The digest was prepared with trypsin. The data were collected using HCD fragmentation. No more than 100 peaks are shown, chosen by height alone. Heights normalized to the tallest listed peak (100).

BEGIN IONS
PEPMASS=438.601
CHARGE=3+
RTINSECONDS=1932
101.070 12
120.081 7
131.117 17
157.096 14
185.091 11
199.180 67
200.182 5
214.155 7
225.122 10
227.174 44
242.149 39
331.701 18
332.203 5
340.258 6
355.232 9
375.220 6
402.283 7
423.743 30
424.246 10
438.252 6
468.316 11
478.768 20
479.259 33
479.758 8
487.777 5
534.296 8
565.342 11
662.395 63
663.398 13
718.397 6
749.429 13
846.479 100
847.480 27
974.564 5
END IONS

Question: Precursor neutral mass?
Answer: Take the m/z, subtract 1.00728, multiply what remains by 3, and you get 1312.781 Da.

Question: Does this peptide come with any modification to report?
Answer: No, there is none to report.

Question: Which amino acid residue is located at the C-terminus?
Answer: K (lysine).

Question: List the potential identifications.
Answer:
  LLLQPSPYVRK: 0.99

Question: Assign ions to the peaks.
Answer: 101.070 -> Q immonium, 157.096 -> int(PS-CO), 185.091 -> int(PS), 199.180 -> a2, 200.182 -> a2 iso1, 214.155 -> int(LQ-CO), 227.174 -> b2, 242.149 -> int(LQ), 331.701 -> y5++, 332.203 -> y5++ iso1, 340.258 -> b3, 355.232 -> int(LLQ), 375.220 -> y6++, 402.283 -> y3, 423.743 -> y7++, 424.246 -> y7++ iso1, 468.316 -> b4, 478.768 -> y8-H2O++, 479.259 -> y8-NH3++, 479.758 -> y8-NH3++ iso1, 487.777 -> y8++, 565.342 -> y4, 662.395 -> y5, 663.398 -> y5 iso1, 749.429 -> y6, 846.479 -> y7, 847.480 -> y7 iso1

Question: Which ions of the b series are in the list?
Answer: b2, b3 and b4.